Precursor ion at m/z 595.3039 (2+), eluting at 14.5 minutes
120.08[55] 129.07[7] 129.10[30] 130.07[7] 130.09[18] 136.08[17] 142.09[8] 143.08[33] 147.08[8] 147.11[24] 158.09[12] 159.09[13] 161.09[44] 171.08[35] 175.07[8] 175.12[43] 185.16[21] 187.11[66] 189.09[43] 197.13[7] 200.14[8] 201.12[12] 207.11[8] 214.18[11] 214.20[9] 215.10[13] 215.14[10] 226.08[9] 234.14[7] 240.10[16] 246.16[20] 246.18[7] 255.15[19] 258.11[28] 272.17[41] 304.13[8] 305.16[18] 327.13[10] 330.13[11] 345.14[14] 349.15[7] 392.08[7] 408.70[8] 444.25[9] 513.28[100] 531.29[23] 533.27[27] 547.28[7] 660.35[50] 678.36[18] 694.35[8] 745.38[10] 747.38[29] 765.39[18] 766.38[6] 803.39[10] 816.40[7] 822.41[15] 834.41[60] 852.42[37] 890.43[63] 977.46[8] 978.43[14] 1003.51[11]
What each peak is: 175.12: y1 | 533.27: y5 | 803.39: y8 | 890.43: y9 | 1003.51: y10 | 158.09: y1-NH3 | 272.17: a2 | 159.09: immonium W
Sequence: WLSGNVPSSSR
Est. probability: 99%
Also possible: none close
Theoretical neutral mass: 1188.5887 Da; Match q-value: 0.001; Protein: Protein-associating with the carboxyl-terminal domain of ezrin (Scyl3, Q9DBQ7); Residues: 466-476; Species: Mus musculus; Observed mass: 1188.593 Da; Stretches of unproven order: G4-V6, P7-S10

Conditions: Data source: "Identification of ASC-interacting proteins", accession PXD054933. organism=Mus musculus. BMDMs primed with LPS (500 ng/mL, 4 h) then ATP (5 mM, 20 min); lysates immunoprecipitated with anti-ASC antibody; LC-MS/MS on Q Exactive HF. Experimental condition: material: bone marrow-derived macrophages; genotype: wild type; treatment: LPS plus ATP; dose: LPS 500 ng/mL, ATP 5 mM; extract: anti-ASC immunoprecipitation. Proteins were proteolysed with trypsin. The mass spectrometer used was Q Exactive HF, with HCD as the fragmentation method.